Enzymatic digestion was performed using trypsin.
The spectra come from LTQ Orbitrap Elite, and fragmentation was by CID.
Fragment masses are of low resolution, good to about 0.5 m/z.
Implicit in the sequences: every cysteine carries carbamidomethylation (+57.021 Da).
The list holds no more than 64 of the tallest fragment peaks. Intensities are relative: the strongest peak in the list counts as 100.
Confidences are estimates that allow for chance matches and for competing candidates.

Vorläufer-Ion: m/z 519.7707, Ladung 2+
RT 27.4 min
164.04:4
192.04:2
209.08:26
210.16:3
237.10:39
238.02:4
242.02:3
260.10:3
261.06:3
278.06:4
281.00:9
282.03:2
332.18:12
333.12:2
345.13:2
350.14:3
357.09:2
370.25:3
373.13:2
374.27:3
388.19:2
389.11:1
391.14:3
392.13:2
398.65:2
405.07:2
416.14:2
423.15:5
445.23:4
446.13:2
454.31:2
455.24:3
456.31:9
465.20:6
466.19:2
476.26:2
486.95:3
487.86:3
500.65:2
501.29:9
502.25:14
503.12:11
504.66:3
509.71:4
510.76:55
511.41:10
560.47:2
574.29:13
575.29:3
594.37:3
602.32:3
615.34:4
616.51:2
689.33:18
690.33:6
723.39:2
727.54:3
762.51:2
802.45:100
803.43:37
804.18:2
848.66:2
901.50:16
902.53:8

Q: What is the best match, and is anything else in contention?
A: HVLDENVGR
Certainty: confident

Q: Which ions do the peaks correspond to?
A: 445.23 -> y(4); 574.29 -> y(5); 689.33 -> y(6); 802.45 -> y(7); 901.50 -> y(8); 237.10 -> b(2); 350.14 -> b(3); 465.20 -> b(4); 594.37 -> b(5); 332.18 -> b(3)-H2O; 209.08 -> a(2); 510.76 -> precursor-H2O^2; 466.19 -> b(4) 13C; 575.29 -> y(5) 13C; 803.43 -> y(7) 13C; 902.53 -> y(8) 13C

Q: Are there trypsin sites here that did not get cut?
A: Missed sites: 0.

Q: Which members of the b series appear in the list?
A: b2, b3, b4 and b5.

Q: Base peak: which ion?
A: Ion: y(7). m/z: 802.45. Corresponds to the last 7 residues (LDENVGR), charge 1+.